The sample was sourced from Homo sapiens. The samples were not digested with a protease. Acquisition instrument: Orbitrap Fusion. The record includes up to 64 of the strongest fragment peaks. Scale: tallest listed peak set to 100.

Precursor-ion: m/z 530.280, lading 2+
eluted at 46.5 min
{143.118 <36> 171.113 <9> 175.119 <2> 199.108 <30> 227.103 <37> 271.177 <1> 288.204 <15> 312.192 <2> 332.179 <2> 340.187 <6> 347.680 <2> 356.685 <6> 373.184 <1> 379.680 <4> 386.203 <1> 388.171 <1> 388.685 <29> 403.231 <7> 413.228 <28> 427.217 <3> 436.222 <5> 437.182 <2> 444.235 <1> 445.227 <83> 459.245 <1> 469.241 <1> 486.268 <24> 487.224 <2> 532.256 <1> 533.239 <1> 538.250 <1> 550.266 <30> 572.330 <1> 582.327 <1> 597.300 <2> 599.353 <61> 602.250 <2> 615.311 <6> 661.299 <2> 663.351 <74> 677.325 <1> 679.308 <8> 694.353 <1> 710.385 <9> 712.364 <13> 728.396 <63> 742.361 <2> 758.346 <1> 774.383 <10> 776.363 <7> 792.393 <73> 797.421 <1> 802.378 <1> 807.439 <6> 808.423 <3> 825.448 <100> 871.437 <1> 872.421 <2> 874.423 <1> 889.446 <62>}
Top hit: AVPEIM(+15.99)DRI (prob. 0.99)
PTMs: oxidation on M6
Molecular formula: C45H78N12O15S
Calculated monoisotopic mass: 1058.5430 Da
Bonds covered: 6 of 8
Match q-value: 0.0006
Neutral mass: 1058.545 Da
Peaks accounted for:
288.204  y2
403.231  y3
550.266  y4
663.351  y5
332.179  y5^2+
792.393  y6
889.446  y7
445.227  y7^2+
171.113  b2
271.177  y2-NH3
386.203  y3-NH3
486.268  y4-CH4SO
532.256  y4-H2O
533.239  y4-NH3
599.353  y5-CH4SO
728.396  y6-CH4SO
774.383  y6-H2O
825.448  y7-CH4SO
871.437  y7-H2O
872.421  y7-NH3
413.228  y7-CH4SO^2+
436.222  y7-H2O^2+
143.118  a2
199.108  PE-CO internal
227.103  PE internal
340.187  PEI internal
487.224  PEIM(+15.99) internal
602.250  PEIM(+15.99)D internal
758.346  PEIM(+15.99)DR internal